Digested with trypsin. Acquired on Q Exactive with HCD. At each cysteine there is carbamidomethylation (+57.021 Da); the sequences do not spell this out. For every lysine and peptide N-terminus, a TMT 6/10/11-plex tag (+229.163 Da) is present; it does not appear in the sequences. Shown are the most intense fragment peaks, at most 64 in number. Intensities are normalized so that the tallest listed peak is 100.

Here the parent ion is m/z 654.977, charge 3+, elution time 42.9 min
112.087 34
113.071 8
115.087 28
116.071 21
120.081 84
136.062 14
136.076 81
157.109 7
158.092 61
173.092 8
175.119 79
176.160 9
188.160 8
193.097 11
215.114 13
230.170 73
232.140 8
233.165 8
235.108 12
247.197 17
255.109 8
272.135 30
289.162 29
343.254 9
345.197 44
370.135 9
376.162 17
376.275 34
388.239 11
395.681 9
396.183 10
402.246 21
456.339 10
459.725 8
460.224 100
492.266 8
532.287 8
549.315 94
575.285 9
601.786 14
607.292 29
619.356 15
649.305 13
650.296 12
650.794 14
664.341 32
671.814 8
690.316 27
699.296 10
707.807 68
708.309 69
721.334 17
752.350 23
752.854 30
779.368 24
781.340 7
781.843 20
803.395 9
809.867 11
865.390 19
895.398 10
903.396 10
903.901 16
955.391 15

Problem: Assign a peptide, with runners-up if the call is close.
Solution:
* DDFNSGYRDDFLGGR - 99%

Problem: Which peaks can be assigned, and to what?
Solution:
y1+ 175.119
y2+ 232.140
y3+ 289.162
y4+ 402.246
y5+ 549.315
y6+ 664.341
y7+ 779.368
y13++ 752.350
y14++ 809.867
b1+ 345.197
b2+ 460.224
b3+ 607.292
b4+ 721.334
b6+ 865.390
b9++ 650.296
b10++ 707.807
b11++ 781.340
y1-H2O+ 157.109
y1-NH3+ 158.092
y2-NH3+ 215.114
y3-NH3+ 272.135
y5-NH3+ 532.287
y8-NH3++ 459.725
b10-NH3++ 699.296
precursor-NH3+++ 649.305
imm R-NH3 112.087
imm F 120.081
imm Y 136.076
tag ion 230.170
b9++ 13C 650.794
b10++ 13C 708.309
y13++ 13C 752.854